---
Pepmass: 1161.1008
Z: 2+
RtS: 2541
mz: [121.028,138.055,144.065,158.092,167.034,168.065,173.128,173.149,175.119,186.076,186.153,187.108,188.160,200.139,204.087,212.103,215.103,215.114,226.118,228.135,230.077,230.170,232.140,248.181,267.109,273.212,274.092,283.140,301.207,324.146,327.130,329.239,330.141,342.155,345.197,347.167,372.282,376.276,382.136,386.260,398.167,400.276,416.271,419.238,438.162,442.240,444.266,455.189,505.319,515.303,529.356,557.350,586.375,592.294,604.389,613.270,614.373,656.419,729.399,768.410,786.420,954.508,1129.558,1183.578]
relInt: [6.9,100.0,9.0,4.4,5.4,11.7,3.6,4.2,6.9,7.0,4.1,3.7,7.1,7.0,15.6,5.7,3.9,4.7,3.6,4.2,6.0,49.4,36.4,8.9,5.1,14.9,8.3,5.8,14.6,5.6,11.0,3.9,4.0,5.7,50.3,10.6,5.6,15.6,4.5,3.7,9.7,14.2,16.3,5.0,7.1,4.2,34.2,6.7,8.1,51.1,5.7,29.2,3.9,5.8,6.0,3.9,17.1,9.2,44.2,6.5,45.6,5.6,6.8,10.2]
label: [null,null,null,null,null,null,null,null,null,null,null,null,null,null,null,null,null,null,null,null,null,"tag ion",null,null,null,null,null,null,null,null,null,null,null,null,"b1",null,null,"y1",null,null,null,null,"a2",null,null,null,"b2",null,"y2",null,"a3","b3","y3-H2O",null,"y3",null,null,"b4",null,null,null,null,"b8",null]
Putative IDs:
  (+229.16)-DVIVQDDDVDC(+57.02)TLVEK(+229.16) (confidence 0.99)
Formula: C93[13C]8H167N21[15N]2O36S
Monoisotopic mass: 2320.1874 Da
Mass error: -0.1 ppm
Bond coverage: 8 of 15
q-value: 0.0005
Protein match: Protein kinase C gamma type (Prkcg, P63319)
Organism: Rattus norvegicus
Stretches of unproven order: Q5-D8, V9-L13

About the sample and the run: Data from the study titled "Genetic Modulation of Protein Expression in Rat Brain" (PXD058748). Origin (species): Rattus norvegicus. Conditions of this sample: material: whole brain. Protein digestion was performed with trypsin. The mass spectrometer used was Orbitrap Fusion, with HCD as the fragmentation method.